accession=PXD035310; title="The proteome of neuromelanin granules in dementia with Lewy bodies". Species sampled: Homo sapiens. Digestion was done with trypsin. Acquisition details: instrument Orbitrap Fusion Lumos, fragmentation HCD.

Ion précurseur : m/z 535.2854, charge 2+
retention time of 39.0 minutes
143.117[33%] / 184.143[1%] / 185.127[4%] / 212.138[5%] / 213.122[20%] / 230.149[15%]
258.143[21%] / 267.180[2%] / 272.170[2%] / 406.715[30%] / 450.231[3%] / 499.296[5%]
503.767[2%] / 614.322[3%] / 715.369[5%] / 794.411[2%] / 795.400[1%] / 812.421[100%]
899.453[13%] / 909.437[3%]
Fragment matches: 272.170 y(2) +PR | 499.296 y(4) +NL | 614.322 y(5) +D | 715.369 y(6) +T | 812.421 y(7) +P | 406.715 y(7) 2+ | 899.453 y(8) +S | 450.231 y(8) 2+ | 258.143 b(2) +[Carbamidomethyl]-LS | 794.411 y(7)-H2O | 795.400 y(7)-NH3 | 143.117 a(1) | 230.149 a(2)
Interpretation: [Carbamidomethyl]-LSPTDNLPR (prob. 80%); or another sequence or form (prob. 20%)